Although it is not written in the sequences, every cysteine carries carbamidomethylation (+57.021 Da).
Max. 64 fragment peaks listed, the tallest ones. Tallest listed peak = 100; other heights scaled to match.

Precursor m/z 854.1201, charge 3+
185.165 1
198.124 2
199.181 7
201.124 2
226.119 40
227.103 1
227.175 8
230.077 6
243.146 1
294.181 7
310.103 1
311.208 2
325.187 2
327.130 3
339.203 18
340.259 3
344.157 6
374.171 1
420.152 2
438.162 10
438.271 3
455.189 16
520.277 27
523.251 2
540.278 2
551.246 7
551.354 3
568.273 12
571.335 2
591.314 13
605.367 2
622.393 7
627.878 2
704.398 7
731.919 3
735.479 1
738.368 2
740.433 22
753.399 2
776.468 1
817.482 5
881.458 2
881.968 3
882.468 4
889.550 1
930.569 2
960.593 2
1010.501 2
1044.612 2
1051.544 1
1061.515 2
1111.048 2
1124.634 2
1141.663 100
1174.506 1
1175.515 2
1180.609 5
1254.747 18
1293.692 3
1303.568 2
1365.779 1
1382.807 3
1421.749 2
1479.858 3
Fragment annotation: y7 753.399, y8 +Q 881.458, y9 +E 1010.501, y11 +GL 1180.609, y12 +L 1293.692, y13 +Q 1421.749, y16++ +PLM 881.968, y19++ +EDD 1061.515, y20++ +V 1111.048, b2 +IL 227.175, b3 +I 340.259, a2 199.181, y16++ iso1 882.468
Proposed peptide: ILIVEDDPLMQLGLEQALGAHER - 90%
Formula: C112H186N30O36S
Calculated monoisotopic mass: 2559.3367 Da
Mass error: +0.7 ppm
Organism: Synechocystis sp.
Measured neutral mass: 2559.338 Da
Residues whose order the peaks leave open: E5-D7, P8-M10, G13-L14, A17-R23
Another precursor seems to contribute: DNPQLPNLLLAPEFK [z=2] - b2 230.077, y2 294.181, b3 327.130, b4 455.189, y4 520.277, b5 568.273, y5 591.314, y6 704.398, y7 817.482, y8 930.569, y9 1044.612, y10 1141.663, y11 1254.747, y12 1382.807, y13 1479.858

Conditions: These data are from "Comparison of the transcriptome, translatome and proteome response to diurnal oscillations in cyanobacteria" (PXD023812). The sample derives from Synechocystis sp. PCC 6803 substr. GT-I. Recorded for this sample: strain: PCC 6803 substrain GT-I; material: cells; medium: BG-11; setting: turbidostat photobioreactor, artificial day-night light regime, 7% CO2. The peptides come from proteins digested with trypsin. The peptide ions were fragmented by HCD; the mass spectrometer was Q Exactive HF.